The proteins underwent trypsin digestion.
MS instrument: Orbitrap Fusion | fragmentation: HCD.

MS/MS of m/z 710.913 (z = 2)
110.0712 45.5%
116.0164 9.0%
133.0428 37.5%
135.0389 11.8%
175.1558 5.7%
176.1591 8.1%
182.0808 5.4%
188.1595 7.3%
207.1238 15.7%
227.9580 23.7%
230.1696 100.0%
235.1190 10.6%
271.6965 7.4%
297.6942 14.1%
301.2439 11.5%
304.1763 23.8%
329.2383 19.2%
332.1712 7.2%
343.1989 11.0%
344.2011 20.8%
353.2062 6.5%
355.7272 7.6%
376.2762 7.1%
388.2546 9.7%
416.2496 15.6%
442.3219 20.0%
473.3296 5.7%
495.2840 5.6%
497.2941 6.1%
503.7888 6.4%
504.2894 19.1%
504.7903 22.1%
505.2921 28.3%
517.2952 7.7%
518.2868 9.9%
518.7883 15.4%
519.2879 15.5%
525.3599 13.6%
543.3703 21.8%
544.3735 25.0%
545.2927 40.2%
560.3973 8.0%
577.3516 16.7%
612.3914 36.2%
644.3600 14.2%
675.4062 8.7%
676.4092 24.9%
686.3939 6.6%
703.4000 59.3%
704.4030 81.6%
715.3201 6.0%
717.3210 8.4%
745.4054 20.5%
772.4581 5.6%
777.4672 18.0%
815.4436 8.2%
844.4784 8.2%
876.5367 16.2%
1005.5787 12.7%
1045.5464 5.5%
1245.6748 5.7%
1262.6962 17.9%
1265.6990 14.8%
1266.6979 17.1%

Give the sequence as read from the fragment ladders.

The precursor appears at m/z 710.913 with charge 2+; its neutral mass is 1419.811 Da.

y series, read from the C-terminus, starting from water plus a proton (19.018):
y1 376.2762: +357.2584 = K(+229.16)
y3 577.3516: +201.0754 = a gap consistent with N + S
y5 777.4672: +200.1156 = a gap consistent with L/I + S, or T + V
y6 876.5367: +99.0695 = V
y7 1005.5787: +129.0420 = E
Intact peptide (MH+) less the final y ion: 415.24 = W with the terminal +229.16

b ions, from the N-terminus, starting at a proton (1.007):
b1 416.2496: +415.2423 = W with the terminal +229.16
b2 545.2927: +129.0431 = E
b3 644.3600: +99.0673 = V
b4 745.4054: +101.0454 = T
b5 844.4784: +99.0730 = V
b7 1045.5464: +201.0680 = a gap consistent with N + S
Mass difference, last b ion to MH+ minus H2O: 357.26 = K(+229.16)

Reading, N- to C-terminus: [TMT6plex]-WEVTV<201.0680>K[TMT6plex] (unresolved stretches are given as masses).

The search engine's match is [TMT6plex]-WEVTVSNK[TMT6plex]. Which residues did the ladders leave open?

The gap of 201.0680 is SN, calculated 201.075.
Its calculated mass is 1419.813 Da, and the precursor gives 1419.811.

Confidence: high, 99%
Matched peaks: whole tag = 230.1696, b2 = 545.2927, b4 = 745.4054, y5 = 777.4672, y3 = 577.3516, y6 = 876.5367, b1 = 416.2496, b3 = 644.3600, y7 = 1005.5787, a1 = 388.2546, b5 = 844.4784, a2 = 517.2952, y1 = 376.2762, b7 = 1045.5464